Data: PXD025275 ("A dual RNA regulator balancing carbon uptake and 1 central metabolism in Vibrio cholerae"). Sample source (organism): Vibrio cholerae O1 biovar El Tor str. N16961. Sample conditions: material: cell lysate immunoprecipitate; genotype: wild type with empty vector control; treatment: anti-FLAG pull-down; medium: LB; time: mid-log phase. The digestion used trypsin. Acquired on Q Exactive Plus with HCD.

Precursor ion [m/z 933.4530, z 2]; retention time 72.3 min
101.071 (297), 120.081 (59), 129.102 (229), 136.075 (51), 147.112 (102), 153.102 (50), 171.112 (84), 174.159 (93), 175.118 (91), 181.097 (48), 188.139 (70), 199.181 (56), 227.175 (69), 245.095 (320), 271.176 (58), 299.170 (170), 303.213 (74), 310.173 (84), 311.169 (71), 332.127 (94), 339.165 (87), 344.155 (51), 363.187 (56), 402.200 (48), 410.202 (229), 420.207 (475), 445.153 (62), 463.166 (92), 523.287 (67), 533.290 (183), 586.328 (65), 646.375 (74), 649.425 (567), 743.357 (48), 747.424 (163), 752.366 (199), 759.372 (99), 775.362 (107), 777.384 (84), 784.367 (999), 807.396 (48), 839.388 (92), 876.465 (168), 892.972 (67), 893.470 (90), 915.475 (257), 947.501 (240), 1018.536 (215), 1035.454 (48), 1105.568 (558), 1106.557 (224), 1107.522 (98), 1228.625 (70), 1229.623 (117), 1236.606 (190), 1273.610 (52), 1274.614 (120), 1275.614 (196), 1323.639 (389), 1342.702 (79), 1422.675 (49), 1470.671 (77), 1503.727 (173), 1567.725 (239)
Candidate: IGQPM(+15.99)SMSAAETLIGSEK - very high
Modified residues: oxidation on M5
Formula: C77H132N20O29S2
Theoretical neutral mass: 1864.8911 Da
Intensity explained: 64%
Bond coverage: 15 of 17
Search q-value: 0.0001
Protein's organism: Vibrio cholerae
Precursor neutral mass: 1864.891 Da
Residues the ladder does not order: I1-G2, S16-E17
Fragment ions:
147.112  y1
363.187  y3
420.207  y4
533.290  y5
646.375  y6
747.424  y7
876.465  y8
947.501  y9
1018.536  y10
1105.568  y11
1236.606  y12
1323.639  y13
1470.671  y14
1567.725  y15
784.367  y15^2
171.112  b2
299.170  b3
129.102  y1-H2O
402.200  y4-H2O
1503.727  y15-CH4SO
752.366  y15-CH4SO^2
775.362  y15-H2O^2
839.388  y16-H2O^2
153.102  b2-H2O
271.176  a3
199.181  int(LI-CO)
227.175  int(LI)
245.095  int(PM(+15.99))
332.127  int(PM(+15.99)S)
463.166  int(PM(+15.99)SM)
101.071  imm(Q)